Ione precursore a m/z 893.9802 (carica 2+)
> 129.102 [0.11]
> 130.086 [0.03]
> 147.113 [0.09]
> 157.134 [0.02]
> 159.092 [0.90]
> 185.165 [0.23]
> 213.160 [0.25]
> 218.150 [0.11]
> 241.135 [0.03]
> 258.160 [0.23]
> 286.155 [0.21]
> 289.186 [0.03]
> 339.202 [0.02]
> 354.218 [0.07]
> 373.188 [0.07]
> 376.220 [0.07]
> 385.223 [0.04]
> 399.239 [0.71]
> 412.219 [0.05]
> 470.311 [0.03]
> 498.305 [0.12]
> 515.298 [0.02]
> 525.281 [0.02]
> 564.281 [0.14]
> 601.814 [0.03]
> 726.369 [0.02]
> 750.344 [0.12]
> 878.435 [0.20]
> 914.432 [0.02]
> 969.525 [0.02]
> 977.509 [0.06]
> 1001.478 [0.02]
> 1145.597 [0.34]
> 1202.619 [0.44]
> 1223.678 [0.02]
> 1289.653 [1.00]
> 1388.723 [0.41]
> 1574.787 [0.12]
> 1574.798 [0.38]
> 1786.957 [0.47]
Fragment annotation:
147.113  y_1
218.150  y_2
289.186  y_3
376.220  y_4
564.281  y_6
750.344  y_8
878.435  y_9
977.509  y_10
1145.597  y_12
1202.619  y_13
601.814  y_13++
1289.653  y_14
1388.723  y_15
1574.798  y_16
213.160  b_2
399.239  b_3
498.305  b_4
1223.678  b_12
129.102  y_1-H2O
130.086  y_1-NH3
185.165  a_2
470.311  a_4
1786.957  parent
258.160  int. VW-CO
286.155  int. VW
373.188  int. WVS
385.223  int. VWV
159.092  imm W
Top candidate: IVWVSGPAVKADGMSAAK [firm, 99%]
Modified residues: none; Calculated monoisotopic mass: 1785.9447 Da; Cleavages seen: 13 of 17; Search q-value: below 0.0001; Protein's organism: Nitrososphaera viennensis; Precursor neutral mass: 1785.946 Da

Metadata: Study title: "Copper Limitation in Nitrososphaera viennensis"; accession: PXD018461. Organism: Nitrososphaera viennensis EN76. Sample conditions: strain: EN76; material: cells; treatment: copper limitation (TETA chelator); time: 13 days; extract: TRIzol protein extract. Digestion enzyme: trypsin. Measured on Q Exactive Plus. These are deconvoluted peaks, so an ion of higher charge, the precursor included, can appear at its 1+ m/z.